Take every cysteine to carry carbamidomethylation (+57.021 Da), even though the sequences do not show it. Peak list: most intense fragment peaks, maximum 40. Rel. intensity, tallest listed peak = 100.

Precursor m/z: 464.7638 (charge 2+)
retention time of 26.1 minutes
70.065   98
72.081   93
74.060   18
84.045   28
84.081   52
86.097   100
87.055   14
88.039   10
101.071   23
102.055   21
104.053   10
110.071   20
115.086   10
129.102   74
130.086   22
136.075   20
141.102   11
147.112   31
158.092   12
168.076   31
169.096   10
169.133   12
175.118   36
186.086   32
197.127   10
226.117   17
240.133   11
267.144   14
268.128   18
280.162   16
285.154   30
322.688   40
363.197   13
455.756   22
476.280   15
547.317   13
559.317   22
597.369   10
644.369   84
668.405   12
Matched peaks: 175.12 is y1, 476.28 is y4, 547.32 is y5, 644.37 is y6, 322.69 is y6++, 186.09 is b2, 285.15 is b3, 168.08 is b2-H2O, 267.14 is b3-H2O, 268.13 is b3-NH3, 101.07 is a1, 158.09 is a2, 455.76 is p-H2O++, 141.10 is internal PA-CO, 169.10 is internal PA, 169.13 is internal VP-CO, 197.13 is internal VP, 70.07 is imm(P), 72.08 is imm(V), 74.06 is imm(T), 84.05 is imm(Q-NH3), 86.10 is imm(L/I)
ID: QGVPASTLR, firm
Modifications: none
Molecular formula: C39H69N13O13
Calculated mass: 927.5138 Da
Mass error: -0.8 ppm
Intensity explained: 66%
Protein match: Small ubiquitin-related modifier (SUMO1, A0A671YUW7)
Neutral mass: 927.513 Da

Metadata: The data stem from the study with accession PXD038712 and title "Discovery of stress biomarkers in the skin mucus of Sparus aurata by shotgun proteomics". Sample source (organism): Sparus aurata. Recorded for this sample: material: skin mucus; treatment: hypoxia. Proteins were cut into peptides with trypsin. Analysis was carried out on Q Exactive.